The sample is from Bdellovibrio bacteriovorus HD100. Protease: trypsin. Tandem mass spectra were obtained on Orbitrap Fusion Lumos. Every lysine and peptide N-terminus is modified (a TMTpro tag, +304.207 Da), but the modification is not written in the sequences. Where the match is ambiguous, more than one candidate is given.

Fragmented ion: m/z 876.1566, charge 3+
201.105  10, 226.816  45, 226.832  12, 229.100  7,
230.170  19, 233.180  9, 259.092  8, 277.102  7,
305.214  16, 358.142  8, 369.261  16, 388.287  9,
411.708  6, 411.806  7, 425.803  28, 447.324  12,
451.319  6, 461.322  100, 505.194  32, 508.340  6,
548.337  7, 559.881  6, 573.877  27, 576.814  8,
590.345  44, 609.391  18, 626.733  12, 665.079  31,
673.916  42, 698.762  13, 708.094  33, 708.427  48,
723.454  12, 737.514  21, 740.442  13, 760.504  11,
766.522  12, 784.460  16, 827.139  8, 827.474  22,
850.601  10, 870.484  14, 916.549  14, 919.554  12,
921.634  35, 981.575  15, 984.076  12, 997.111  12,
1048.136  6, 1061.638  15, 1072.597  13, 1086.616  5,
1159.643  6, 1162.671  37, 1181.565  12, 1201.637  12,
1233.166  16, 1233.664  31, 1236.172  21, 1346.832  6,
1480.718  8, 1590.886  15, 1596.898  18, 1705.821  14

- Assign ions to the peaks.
  461.322	b(3)^2+
673.916	b(7)^2+
921.634	b(3)
505.194	y(4)
425.803	b(2)^2+
573.877	b(5)^2+
737.514	b(1)
609.391	b(6)^2+
305.214	intact tag
369.261	b(1)^2+
1061.638	b(11)^2+
870.484	prec-NH3^3+
1705.821	y(12)
1181.565	y(7)
997.111	b(10)^2+
723.454	b(8)^2+
850.601	b(2)
358.142	EPM internal
1480.718	y(10)
259.092	y(2)-H2O
277.102	y(2)
1346.832	b(7)

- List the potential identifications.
  KLAPQAEVKDEPMEE [99%]

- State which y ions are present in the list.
  y2, y4, y7, y10 and y12.